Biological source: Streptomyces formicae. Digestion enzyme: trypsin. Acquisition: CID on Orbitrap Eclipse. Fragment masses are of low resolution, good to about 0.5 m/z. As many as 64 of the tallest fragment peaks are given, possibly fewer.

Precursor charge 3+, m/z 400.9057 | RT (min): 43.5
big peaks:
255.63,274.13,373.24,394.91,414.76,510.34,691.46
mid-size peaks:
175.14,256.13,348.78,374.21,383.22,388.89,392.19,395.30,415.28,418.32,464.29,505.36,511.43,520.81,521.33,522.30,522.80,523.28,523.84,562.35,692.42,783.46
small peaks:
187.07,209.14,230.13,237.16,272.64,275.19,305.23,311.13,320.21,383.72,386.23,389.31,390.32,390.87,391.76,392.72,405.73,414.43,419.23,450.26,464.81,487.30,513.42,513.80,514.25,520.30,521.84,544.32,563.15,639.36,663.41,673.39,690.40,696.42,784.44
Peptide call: (tmtpro)-LSGEHVVR, near certain
Modified residues: a TMTpro tag on the N-terminus | Calculated mass: 1199.6947 Da | Bond coverage: 7 of 7 | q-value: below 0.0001 | Organism: Streptomyces formicae | Residues whose order the peaks leave open: none
Fragment annotation: y3+ (373.24), y4++ (255.63), precursor-H2O+++ (394.91), b5++ (414.76), b4+ (691.46), y4+ (510.34), y2+ (274.13), b3+ (562.35), b6++ (464.29), b1+ (418.32), y6++ (348.78), b4+ isotope (692.42), y3+ isotope (374.21), b2+ (505.36), y7+ (783.46), y7++ (392.19), y4+ isotope (511.43), y1+ (175.14), y7-H2O++ (383.22), b7++ (513.80), y6+ (696.42), y7+ isotope (784.44), b2-H2O+ (487.30), y5++ (320.21), y5+ (639.36), b1+ isotope (419.23), b3-H2O+ (544.32), b4-H2O+ (673.39)